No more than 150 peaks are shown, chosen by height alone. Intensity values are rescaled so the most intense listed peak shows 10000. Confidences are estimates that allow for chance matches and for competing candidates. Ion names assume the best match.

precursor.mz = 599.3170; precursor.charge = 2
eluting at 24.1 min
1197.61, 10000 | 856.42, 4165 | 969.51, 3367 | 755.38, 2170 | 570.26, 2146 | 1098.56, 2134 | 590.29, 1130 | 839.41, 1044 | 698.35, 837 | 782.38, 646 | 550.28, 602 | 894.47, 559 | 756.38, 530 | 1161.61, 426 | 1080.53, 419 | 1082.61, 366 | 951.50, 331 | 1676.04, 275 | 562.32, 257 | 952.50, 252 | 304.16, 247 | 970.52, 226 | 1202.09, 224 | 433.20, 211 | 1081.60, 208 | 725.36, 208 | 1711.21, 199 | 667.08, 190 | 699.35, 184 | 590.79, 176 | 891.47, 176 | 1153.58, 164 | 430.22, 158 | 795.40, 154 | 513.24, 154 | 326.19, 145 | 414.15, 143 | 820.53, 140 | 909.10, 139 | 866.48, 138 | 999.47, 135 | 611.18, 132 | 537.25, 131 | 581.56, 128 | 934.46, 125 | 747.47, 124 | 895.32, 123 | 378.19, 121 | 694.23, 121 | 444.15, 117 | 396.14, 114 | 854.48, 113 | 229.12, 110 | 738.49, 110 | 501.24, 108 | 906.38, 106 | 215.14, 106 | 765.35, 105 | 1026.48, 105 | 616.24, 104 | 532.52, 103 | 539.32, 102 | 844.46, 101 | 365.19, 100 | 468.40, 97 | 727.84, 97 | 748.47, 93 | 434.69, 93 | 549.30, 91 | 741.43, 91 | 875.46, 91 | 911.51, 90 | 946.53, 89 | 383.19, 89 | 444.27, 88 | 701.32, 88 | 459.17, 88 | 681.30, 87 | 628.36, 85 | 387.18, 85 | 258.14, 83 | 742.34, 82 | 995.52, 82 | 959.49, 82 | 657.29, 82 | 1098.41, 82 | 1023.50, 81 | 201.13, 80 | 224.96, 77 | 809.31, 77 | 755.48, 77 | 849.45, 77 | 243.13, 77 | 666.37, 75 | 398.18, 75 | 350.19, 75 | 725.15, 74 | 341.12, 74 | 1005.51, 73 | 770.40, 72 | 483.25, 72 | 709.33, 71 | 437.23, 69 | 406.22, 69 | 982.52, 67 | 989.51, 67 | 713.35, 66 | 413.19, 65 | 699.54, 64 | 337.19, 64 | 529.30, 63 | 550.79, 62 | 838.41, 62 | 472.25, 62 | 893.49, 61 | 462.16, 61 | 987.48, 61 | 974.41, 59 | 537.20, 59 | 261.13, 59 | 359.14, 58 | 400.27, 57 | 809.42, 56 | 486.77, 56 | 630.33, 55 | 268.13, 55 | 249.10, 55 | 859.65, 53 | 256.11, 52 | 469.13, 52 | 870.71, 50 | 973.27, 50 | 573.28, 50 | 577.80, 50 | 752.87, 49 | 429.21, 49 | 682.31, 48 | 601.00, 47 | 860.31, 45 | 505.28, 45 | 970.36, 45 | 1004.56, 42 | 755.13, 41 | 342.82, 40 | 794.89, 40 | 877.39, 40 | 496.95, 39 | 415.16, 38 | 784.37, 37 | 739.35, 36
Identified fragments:
ion	m/z
y2 +ER	304.16
y3 +E	433.20
y4 +H	570.26
y5 +K	698.35
y6 +G	755.38
y6^2	378.19
y7 +T	856.42
y8 +I	969.51
y9 +E	1098.56
b2 +VE	229.12
b6	628.36
b8 +HE	894.47
b9 +E	1023.50
y7-18	838.41
y7-17	839.41
y8-18	951.50
y9-18	1080.53
b9-18	1005.51
a9	995.52
prec	1197.61
internal-IT	215.14
internal-EI	243.13
y6 13C	756.38
y8-18 13C	952.50
y8 13C	970.52
Potential peptides:
* VEITGKHEER, probability 99%
Mods: none; Calculated monoisotopic mass: 1196.6149 Da; Mass error: +3.8 ppm; Explained intensity: 67%; Bonds covered: 9 of 9; From protein: Heat shock protein beta-1 (HSPB1, P04792); Position in protein: 118-127; Species: Homo sapiens; Termini: one end was not made by the enzyme

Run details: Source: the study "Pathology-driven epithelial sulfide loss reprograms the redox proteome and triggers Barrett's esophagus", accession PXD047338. The origin of the sample is Homo sapiens. Sample details: material: esophageal biopsy. Proteolysis was carried out with trypsin. MS/MS acquired on timsTOF Pro 2.